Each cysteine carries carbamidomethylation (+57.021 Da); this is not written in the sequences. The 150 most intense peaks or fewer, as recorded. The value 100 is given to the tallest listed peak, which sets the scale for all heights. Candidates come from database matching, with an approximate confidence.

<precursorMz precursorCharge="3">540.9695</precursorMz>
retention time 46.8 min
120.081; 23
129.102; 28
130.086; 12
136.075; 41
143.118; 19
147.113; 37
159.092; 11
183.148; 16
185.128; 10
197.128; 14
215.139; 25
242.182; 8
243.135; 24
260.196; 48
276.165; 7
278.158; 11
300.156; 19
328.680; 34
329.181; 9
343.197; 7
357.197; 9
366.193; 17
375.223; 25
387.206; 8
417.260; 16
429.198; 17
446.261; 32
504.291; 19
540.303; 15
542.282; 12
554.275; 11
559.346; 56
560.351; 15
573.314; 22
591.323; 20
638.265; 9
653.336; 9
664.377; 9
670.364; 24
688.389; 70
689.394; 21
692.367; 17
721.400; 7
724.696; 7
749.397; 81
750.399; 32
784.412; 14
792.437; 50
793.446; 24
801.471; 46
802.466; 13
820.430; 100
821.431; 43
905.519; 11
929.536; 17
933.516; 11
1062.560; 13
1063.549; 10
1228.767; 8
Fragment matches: 147.113 [y1+]; 260.196 [y2+]; 375.223 [y3+]; 446.261 [y4+]; 559.346 [y5+]; 688.389 [y6+]; 801.471 [y7+]; 929.536 [y9+]; 417.260 [b3+]; 504.291 [b4+]; 591.323 [b5+]; 692.367 [b6+]; 749.397 [b7+]; 820.430 [b8+]; 933.516 [b9+]; 1062.560 [b10+]; 129.102 [y1-H2O+]; 130.086 [y1-NH3+]; 573.314 [b5-H2O+]; 366.193 [b7-H2O++]; 664.377 [a6+]; 721.400 [a7+]; 792.437 [a8+]; 905.519 [a9+]; 185.128 [int AL]; 215.139 [int LE-CO]; 243.135 [int LE]; 300.156 [int LAD]; 343.197 [int TGAL]; 429.198 [int ELAD]; 120.081 [Imm-F]; 560.351 [y5+ isotope]; 689.394 [y6+ isotope]; 750.399 [b7+ isotope]; 793.446 [a8+ isotope]; 821.431 [b8+ isotope]
Suggested sequence: RIFSSTGALELADIK
Reliability: 0.99
PTMs: none
Elemental formula: C72H121N19O23
Theoretical neutral mass: 1619.8883 Da
Precursor mass error: -1.0 ppm
Bonds covered: 12 of 14
From protein: Dihydrolipoyl dehydrogenase (lpdA, Q5ZVD8)
Organism: Legionella pneumophila
Neutral mass: 1619.887 Da
Stretches of unproven order: R1-F3

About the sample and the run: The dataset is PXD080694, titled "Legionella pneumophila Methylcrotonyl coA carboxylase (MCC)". Species listed for the study: Legionella pneumophila subsp. pneumophila and Legionella pneumophila subsp. pneumophila str. Philadelphia 1. Conditions of this sample: strain: Philadelphia 1 (ATCC 33152); extract: StrepXT affinity purification, SDS-PAGE gel band. The protease here was trypsin. Recorded on Orbitrap Exploris 240.